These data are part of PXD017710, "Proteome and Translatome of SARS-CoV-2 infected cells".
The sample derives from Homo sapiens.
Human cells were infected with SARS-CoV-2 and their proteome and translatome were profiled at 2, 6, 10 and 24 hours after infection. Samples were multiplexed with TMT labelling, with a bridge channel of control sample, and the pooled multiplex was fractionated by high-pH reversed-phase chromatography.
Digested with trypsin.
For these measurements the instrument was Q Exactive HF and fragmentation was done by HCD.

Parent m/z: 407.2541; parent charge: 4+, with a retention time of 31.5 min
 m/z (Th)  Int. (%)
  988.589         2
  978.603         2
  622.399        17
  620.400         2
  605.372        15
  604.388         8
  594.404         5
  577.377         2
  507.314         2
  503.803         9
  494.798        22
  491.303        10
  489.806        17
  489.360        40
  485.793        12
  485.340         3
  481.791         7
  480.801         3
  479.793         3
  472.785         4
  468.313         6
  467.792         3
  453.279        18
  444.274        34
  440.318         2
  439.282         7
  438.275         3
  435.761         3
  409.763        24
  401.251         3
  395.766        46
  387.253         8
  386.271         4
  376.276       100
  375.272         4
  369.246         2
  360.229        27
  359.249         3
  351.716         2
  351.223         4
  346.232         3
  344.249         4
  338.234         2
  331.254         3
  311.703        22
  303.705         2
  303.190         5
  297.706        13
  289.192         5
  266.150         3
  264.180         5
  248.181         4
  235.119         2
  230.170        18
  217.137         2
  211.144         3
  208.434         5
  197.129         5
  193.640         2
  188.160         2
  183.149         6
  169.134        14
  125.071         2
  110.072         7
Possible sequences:
  (tmt)-RVHPVSTMIK(tmt), probability 99%
PTMs: a TMT 6/10/11-plex tag on the N-terminus and a TMT 6/10/11-plex tag on K10
Mass error: +1.2 ppm
Matched intensity: 68%
Bonds covered: 9 of 9
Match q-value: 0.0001
From protein: L-lactate dehydrogenase A chain (LDHA, P00338)
Location: 269-278
Organism: Homo sapiens
What each peak is: y1 376.28, y2 489.36, y3 620.40, b1 386.27, b1++ 193.64, b2 485.34, b3 622.40, b3++ 311.70, b4++ 360.23, b5++ 409.76, b6++ 453.28, b7++ 503.80, y1-NH3 359.25, b2-NH3 468.31, b3-H2O 604.39, b3-NH3 605.37, b3-NH3++ 303.19, b4-H2O++ 351.22, b4-NH3++ 351.72, b5-NH3++ 401.25, b6-H2O++ 444.27, b7-H2O 988.59, b7-H2O++ 494.80, a3 594.40, internal PV-CO 169.13, internal PV 197.13, internal HP 235.12, immonium H 110.07, cleaved tag 230.17